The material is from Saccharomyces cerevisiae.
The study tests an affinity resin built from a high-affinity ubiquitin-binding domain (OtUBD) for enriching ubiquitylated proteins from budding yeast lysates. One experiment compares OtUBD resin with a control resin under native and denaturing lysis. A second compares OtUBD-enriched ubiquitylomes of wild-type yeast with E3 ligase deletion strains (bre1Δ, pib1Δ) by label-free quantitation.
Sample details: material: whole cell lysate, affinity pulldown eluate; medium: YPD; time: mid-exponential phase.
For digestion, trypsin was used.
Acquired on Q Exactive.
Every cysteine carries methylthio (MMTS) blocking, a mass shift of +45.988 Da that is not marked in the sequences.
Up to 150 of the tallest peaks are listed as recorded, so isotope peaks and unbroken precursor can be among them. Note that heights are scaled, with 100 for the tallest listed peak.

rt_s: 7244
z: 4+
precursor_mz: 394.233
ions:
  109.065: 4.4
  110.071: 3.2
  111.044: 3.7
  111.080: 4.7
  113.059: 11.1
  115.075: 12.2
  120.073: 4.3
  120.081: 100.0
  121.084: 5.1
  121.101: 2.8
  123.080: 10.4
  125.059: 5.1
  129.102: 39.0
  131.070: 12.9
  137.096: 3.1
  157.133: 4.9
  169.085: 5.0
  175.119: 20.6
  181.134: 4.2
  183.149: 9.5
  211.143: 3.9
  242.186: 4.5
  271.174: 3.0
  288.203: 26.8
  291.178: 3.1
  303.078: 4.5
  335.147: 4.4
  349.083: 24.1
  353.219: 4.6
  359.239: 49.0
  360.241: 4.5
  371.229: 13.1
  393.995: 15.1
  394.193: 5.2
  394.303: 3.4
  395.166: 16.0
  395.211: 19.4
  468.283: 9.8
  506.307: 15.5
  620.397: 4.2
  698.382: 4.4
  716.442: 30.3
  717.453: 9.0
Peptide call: KIEPFDKPLFALR
ID confidence: very high
Mods: none
Matched intensity: 56%
Bonds covered: 8 of 12
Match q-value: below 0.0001
Protein: Mitogen-activated protein kinase FUS3 (FUS3, P16892)
Location: 43-55
Protein's organism: Saccharomyces cerevisiae
Observed mass: 1572.903 Da
Ions assigned: 175.119: y1 +R | 288.203: y2 +L | 359.239: y3 +A | 506.307: y4 +F | 716.442: y6 +PL | 242.186: b2 +KI | 371.229: b3 +E | 468.283: b4 +P | 271.174: y2-NH3 | 353.219: b3-H2O | 183.149: PL-CO internal | 211.143: PL internal | 698.382: PFDKPL internal | 120.081: immonium F | 121.084: immonium F 13C | 360.241: y3 13C